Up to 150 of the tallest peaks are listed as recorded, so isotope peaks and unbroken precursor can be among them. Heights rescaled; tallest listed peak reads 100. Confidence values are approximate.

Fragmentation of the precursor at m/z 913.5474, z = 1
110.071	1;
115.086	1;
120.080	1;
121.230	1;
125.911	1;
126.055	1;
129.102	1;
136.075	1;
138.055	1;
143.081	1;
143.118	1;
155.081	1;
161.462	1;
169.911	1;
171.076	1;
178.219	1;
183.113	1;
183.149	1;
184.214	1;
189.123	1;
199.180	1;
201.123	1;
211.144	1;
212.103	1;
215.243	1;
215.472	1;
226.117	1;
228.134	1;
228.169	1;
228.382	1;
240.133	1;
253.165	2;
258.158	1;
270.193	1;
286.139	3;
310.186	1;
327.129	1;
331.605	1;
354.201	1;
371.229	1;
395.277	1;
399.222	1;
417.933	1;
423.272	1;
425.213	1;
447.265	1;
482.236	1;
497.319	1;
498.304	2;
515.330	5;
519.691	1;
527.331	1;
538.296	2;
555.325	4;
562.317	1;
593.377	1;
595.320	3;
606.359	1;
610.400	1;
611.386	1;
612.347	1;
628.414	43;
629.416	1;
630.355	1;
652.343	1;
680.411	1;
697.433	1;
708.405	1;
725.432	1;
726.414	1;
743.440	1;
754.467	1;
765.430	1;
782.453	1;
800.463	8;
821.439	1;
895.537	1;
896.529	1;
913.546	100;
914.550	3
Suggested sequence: IGDIRGIGL
P(correct): 99%
PTMs: none
Elemental formula: C40H72N12O12
Theoretical neutral mass: 912.5393 Da
Intensity explained: 87%
Source protein: Ethanolamine-phosphate phospho-lyase (ETNPPL, Q8TBG4)
Protein positions: 357-365
Species: Homo sapiens
Precursor neutral mass: 912.540 Da
Residues whose order the peaks leave open: none
Matched peaks:
143.118,a2
189.123,y2
228.134,internal GIG
270.193,internal IR
286.139,b3
371.229,a4
399.222,b4
498.304,y5-NH3
515.330,y5
527.331,a5
538.296,b5-NH3
555.325,b5
595.320,b6-NH3
611.386,y6-NH3
612.347,b6
628.414,y6
629.416,y6 isotope
697.433,a7
708.405,b7-NH3
725.432,b7
726.414,y7-NH3
743.440,y7
765.430,b8-NH3
782.453,b8
800.463,y8
895.537,precursor-H2O
913.546,precursor
914.550,precursor isotope

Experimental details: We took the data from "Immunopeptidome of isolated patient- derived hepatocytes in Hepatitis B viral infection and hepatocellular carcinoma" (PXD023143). The biological material was derived from Homo sapiens. Sample conditions: extract: HLA-I bound peptides (immunoprecipitation). A protease was not used on the sample before the peptides were measured. Run on Orbitrap Fusion Lumos, fragmented with HCD.